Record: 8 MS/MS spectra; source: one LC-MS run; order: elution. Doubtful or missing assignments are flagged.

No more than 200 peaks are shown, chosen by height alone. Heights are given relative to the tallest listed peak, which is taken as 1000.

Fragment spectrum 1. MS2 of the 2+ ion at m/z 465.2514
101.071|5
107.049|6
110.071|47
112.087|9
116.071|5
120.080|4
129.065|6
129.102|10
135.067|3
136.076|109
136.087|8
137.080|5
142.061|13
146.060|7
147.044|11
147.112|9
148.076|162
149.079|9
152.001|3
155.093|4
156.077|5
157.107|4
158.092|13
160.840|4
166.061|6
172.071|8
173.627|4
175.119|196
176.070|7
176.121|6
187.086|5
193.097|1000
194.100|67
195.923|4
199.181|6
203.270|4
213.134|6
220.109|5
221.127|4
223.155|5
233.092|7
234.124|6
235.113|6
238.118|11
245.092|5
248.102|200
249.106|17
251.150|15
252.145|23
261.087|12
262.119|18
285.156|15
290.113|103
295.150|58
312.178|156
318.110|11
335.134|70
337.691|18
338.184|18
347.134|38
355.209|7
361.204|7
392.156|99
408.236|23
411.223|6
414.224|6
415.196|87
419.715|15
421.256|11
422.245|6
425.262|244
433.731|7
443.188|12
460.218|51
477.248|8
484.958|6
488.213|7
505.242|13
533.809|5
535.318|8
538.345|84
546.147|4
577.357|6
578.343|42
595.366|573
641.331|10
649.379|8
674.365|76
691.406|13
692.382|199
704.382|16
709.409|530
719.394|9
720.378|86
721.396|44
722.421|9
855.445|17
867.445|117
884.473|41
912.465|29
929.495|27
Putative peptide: unassigned
Observed mass: 928.488 Da

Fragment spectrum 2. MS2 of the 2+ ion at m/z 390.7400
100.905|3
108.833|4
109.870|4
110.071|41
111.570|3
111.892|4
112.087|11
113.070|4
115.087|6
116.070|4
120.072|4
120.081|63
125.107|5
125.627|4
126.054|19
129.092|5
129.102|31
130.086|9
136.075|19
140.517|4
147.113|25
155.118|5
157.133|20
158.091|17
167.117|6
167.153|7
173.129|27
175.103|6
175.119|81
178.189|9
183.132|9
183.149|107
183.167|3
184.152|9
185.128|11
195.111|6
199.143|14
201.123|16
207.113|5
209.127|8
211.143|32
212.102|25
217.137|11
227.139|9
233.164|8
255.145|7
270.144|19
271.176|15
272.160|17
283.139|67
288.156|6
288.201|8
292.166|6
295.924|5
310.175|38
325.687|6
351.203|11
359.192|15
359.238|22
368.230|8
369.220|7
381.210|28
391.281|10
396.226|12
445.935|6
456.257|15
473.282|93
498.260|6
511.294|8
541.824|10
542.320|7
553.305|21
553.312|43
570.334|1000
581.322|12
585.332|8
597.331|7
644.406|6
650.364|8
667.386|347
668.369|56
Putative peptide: LPPNALR (90%)
Observed mass: 779.465 Da
Order not shown by the fragments: none
Marked peaks: 570.334 = y5, 667.386 = y6, 183.149 = a2, 473.282 = y4, 175.119 = y1, 283.139 = internal PNA, 553.312 = y5-NH3, 211.143 = b2, 212.102 = internal PN, 359.238 = y3, 157.133 = internal AL-CO, 158.091 = y1-NH3, 271.176 = y2-NH3, 456.257 = y4-NH3, 396.226 = internal PNAL, 185.128 = internal AL, 112.087 = imm R-NH3, 184.152 = a2 13C, 288.201 = y2, 650.364 = y6-NH3, 325.687 = y6-NH3++, 195.111 = internal PP, 167.117 = internal PP-CO

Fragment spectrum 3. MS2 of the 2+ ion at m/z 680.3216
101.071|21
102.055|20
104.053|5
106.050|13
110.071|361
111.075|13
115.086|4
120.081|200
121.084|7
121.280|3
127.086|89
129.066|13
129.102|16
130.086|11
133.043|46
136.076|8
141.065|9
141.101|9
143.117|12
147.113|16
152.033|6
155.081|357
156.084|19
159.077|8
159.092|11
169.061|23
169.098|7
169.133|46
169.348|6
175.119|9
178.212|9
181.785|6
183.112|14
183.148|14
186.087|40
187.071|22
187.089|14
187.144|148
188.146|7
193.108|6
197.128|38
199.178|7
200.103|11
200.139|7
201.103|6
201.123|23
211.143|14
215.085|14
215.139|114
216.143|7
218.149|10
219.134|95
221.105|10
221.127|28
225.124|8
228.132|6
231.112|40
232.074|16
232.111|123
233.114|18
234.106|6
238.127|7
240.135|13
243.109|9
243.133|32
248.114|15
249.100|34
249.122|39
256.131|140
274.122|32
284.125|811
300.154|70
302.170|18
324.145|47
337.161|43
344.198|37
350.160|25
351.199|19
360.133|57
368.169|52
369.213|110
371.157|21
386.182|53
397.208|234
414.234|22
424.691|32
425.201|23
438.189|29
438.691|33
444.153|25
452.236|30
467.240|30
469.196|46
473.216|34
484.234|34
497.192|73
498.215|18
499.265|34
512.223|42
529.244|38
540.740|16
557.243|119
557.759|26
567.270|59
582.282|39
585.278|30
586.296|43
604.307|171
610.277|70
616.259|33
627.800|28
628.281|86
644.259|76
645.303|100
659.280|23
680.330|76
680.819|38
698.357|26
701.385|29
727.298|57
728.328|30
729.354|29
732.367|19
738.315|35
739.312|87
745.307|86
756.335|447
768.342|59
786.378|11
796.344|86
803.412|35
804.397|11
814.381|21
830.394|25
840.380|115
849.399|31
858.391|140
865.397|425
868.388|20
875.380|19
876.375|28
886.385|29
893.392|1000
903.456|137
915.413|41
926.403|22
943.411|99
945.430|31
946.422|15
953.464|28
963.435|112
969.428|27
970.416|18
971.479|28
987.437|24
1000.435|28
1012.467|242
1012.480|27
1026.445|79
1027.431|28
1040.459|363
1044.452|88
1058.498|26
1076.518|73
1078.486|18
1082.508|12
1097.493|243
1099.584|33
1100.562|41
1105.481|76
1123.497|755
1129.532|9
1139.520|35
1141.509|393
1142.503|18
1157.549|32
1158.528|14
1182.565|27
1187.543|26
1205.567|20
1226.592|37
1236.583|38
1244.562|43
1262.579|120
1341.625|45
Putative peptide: no confident match
Observed mass: 1358.629 Da

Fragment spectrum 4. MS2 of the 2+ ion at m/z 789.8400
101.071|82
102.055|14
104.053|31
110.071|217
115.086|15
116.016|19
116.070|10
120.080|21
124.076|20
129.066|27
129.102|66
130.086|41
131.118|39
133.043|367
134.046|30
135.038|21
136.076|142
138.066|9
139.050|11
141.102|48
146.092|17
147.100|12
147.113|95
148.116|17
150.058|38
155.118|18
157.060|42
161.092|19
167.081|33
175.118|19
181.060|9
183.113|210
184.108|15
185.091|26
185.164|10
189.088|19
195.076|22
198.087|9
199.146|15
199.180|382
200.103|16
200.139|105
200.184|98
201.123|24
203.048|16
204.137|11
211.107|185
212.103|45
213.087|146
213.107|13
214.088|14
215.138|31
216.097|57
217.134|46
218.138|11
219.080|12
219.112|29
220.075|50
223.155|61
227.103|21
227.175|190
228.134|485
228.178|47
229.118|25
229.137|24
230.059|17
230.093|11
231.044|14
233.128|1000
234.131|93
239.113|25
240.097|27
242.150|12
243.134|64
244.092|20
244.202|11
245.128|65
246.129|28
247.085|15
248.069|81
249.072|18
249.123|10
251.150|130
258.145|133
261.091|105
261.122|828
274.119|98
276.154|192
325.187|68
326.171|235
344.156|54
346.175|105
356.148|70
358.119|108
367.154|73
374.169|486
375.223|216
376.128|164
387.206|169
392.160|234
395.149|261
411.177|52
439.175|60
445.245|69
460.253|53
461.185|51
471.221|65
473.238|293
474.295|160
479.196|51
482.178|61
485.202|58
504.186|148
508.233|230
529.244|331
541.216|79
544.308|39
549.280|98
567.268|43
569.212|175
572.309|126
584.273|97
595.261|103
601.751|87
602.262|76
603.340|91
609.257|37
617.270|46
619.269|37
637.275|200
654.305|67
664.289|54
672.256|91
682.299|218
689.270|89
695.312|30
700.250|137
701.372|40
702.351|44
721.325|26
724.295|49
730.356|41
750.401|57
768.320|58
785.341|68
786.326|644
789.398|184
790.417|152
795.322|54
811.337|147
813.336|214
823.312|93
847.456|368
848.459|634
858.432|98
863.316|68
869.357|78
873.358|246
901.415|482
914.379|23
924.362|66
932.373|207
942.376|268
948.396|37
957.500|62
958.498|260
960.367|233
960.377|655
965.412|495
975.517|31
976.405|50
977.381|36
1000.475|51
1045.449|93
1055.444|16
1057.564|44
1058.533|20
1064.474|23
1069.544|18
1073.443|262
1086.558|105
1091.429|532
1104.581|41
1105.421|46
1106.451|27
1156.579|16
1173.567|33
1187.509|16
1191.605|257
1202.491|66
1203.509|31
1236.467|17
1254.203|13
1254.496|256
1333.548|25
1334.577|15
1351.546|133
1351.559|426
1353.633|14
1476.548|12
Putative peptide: none found
Observed mass: 1577.665 Da
Seems to contain ions of: LLC(cam)SQQPFEVVEK (2+, m/z 788.91): 147.113 = y1, 227.175 = b2, 276.154 = y2, 375.223 = y3, 387.206 = b3, 474.295 = y4, 730.356 = b6, 750.401 = y6, 847.456 = y7, 975.517 = y8

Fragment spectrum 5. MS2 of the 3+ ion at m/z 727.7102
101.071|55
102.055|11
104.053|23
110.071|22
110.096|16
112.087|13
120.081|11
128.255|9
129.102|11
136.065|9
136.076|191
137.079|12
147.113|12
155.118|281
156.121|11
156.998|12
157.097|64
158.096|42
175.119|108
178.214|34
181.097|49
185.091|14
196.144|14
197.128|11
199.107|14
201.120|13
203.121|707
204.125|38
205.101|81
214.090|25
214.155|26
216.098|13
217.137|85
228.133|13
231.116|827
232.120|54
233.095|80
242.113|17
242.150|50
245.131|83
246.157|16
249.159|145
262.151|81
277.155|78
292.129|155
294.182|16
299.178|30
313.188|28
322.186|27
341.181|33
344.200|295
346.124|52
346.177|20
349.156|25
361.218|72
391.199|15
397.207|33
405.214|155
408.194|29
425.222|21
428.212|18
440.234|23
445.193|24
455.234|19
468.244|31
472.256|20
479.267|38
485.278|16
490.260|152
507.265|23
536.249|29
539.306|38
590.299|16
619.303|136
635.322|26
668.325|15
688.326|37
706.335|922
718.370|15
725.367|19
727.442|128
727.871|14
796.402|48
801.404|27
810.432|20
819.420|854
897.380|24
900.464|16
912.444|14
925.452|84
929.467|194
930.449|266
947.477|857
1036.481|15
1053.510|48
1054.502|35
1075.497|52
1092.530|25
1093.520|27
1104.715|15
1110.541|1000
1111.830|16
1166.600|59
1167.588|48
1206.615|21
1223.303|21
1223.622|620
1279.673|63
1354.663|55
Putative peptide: not identified
Observed mass: 2180.109 Da

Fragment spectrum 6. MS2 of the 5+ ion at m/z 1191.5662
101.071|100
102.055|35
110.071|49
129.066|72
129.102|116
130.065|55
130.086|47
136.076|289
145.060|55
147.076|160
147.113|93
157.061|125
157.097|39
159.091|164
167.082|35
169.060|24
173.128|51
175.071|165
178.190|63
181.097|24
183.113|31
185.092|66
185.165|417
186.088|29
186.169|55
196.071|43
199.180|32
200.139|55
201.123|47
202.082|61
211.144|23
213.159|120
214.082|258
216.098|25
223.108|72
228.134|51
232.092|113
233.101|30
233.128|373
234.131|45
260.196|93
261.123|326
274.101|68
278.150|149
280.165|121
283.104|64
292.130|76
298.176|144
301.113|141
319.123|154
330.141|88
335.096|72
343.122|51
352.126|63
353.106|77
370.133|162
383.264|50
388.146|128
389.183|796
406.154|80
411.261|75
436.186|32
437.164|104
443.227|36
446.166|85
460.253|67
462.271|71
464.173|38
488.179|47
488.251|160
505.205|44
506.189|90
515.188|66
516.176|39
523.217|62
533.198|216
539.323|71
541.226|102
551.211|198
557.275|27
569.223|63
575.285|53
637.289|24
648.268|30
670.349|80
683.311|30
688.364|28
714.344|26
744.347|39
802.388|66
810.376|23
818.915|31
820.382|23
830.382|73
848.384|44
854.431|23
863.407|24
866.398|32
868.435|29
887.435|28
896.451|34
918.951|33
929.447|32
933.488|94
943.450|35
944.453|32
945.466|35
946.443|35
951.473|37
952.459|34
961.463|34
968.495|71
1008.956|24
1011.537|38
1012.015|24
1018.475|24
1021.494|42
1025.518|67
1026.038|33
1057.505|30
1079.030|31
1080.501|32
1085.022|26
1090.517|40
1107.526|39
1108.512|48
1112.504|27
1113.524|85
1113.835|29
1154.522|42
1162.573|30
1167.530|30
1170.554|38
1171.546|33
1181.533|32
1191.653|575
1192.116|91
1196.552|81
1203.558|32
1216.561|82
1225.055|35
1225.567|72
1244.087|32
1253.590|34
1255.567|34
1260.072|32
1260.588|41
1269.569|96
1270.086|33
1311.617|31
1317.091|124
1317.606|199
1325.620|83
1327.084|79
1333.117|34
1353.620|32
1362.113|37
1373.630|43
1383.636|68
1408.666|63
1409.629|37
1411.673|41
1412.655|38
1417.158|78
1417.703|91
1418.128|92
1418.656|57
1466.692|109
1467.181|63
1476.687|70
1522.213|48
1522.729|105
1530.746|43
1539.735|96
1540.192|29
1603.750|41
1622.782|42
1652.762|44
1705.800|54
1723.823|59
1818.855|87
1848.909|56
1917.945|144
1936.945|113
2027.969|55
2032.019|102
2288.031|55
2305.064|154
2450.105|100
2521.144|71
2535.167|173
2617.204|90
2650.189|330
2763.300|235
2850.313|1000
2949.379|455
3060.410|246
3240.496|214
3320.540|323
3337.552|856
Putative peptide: not identified
Observed mass: 5952.795 Da

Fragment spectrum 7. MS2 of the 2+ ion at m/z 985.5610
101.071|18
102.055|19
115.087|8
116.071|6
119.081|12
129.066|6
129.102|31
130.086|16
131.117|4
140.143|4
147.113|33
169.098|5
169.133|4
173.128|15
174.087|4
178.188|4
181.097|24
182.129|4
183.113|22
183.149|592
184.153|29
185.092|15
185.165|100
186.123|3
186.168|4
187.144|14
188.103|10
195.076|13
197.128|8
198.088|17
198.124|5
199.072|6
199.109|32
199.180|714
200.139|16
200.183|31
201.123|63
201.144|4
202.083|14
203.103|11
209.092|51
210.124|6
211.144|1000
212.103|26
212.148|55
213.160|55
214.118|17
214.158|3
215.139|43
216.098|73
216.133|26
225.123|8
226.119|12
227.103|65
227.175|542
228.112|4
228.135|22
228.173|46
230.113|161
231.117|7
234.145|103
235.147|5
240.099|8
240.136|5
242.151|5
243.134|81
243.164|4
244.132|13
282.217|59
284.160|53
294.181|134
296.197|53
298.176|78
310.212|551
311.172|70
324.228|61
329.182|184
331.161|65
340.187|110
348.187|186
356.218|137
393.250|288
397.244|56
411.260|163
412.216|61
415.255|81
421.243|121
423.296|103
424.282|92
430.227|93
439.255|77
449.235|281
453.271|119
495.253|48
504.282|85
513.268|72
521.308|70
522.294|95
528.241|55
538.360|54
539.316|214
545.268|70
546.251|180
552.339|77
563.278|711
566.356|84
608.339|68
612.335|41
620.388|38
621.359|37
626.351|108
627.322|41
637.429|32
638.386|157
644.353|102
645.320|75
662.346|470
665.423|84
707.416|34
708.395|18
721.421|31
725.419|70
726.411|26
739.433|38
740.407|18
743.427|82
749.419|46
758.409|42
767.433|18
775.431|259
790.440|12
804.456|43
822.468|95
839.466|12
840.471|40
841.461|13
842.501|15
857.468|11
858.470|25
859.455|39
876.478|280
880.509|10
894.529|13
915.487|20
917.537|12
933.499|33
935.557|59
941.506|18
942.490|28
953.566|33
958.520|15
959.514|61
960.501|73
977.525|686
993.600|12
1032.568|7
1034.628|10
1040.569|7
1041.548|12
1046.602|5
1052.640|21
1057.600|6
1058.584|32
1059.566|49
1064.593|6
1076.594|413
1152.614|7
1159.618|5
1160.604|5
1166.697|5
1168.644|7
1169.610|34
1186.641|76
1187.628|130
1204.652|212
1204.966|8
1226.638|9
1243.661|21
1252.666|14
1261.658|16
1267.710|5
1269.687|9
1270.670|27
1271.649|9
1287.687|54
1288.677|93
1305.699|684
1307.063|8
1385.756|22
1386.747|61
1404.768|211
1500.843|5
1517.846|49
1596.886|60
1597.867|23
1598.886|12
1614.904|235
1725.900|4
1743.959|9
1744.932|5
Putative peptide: LLEPLVTQVTTLVNTNSK (98%)
Observed mass: 1969.107 Da
Order not shown by the fragments: none
Marked peaks: 211.144 = internal PL, 199.180 = a2, 563.278 = y5, 977.525 = y9, 1305.699 = y12, 183.149 = internal PL-CO, 310.212 = internal PLV, 227.175 = b2, 662.346 = y6, 1076.594 = y10, 449.235 = y4, 876.478 = y8, 775.431 = y7, 1614.904 = y15, 539.316 = internal PLVTQ, 1204.652 = y11, 1404.768 = y13, 348.187 = y3, 329.182 = internal VTQ, 546.251 = y5-NH3, 411.260 = internal PLVT, 230.113 = internal TQ, 638.386 = internal PLVTQV, 356.218 = b3, 1187.628 = y11-NH3, 453.271 = b4, 340.187 = internal LEP, 234.145 = y2, 644.353 = y12-H2O++, 185.165 = internal LV-CO, 430.227 = internal TQVT, 1288.677 = y12-NH3, 566.356 = b5, 665.423 = b6, 243.134 = internal LE, 415.255 = internal VTTL, 439.255 = internal EPLV, 1186.641 = y11-H2O, 645.320 = y6-NH3, 216.098 = internal NT, 960.501 = y9-NH3, 545.268 = y5-H2O, 311.172 = internal VTQ-H2O, 227.103 = internal EP, 331.161 = y3-NH3, 201.123 = internal VT, 1386.747 = y13-H2O, 959.514 = y9-H2O, 1596.886 = y15-H2O, 213.160 = internal LV, 212.148 = internal PL 13C, 538.360 = a5, 1287.687 = y12-H2O, 209.092 = internal EP-H2O, 1517.846 = y14, 1059.566 = y10-NH3, 215.139 = internal TL, 758.409 = y7-NH3, 859.455 = y8-NH3, 147.113 = y1, 199.109 = internal EP-CO, 637.429 = a6, 1058.584 = y10-H2O, 129.102 = y1-H2O, 200.183 = a2 13C, 184.153 = internal PL-CO 13C, 216.133 = y2-H2O, 212.103 = internal TQ-H2O, 858.470 = y8-H2O, 1597.867 = y15-NH3, 183.113 = internal VT-H2O, 228.135 = internal QV, 102.055 = imm E, 101.071 = imm Q, 214.118 = internal VN, 198.088 = internal NT-H2O, 200.139 = internal QV-CO, 130.086 = y1-NH3, 185.092 = internal TT-H2O, 173.128 = internal VT-CO, 202.083 = internal NS, 187.144 = internal TL-CO, 894.529 = b8, 993.600 = b9, 203.103 = internal TT, 188.103 = internal NT-CO, 1743.959 = y16, 197.128 = internal TL-H2O, 225.123 = internal LE-H2O, 231.117 = internal TQ 13C, 235.147 = y2 13C, 174.087 = internal NS-CO, 186.168 = internal LV-CO 13C, 201.144 = internal QV-CO 13C, 186.123 = internal VN-CO

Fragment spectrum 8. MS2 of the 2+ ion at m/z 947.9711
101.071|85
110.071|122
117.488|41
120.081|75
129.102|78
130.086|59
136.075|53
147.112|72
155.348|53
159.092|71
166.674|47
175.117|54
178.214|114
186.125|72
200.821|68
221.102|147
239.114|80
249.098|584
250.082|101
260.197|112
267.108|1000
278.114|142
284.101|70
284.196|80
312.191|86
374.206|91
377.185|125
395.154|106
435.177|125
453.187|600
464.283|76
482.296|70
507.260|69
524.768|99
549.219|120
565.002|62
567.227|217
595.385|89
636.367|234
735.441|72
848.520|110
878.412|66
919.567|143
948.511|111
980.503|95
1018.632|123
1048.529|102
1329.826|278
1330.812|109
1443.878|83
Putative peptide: unassigned
Observed mass: 1893.928 Da
Seems to contain ions of: EHWNPTIVALVYNVLK (2+, m/z 948.52): 147.112 = y1, 260.197 = y2, 267.108 = b2, 453.187 = b3, 567.227 = b4, 735.441 = y6, 848.520 = y7, 878.412 = b7, 919.567 = y8, 1018.632 = y9

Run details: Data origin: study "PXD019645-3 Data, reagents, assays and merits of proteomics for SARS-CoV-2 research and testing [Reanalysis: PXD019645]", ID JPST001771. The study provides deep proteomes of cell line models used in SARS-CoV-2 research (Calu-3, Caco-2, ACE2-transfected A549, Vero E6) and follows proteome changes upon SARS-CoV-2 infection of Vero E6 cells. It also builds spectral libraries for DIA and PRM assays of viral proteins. Experimental condition: material: cells. The proteins underwent trypsin digestion. Measured on Orbitrap Fusion Lumos.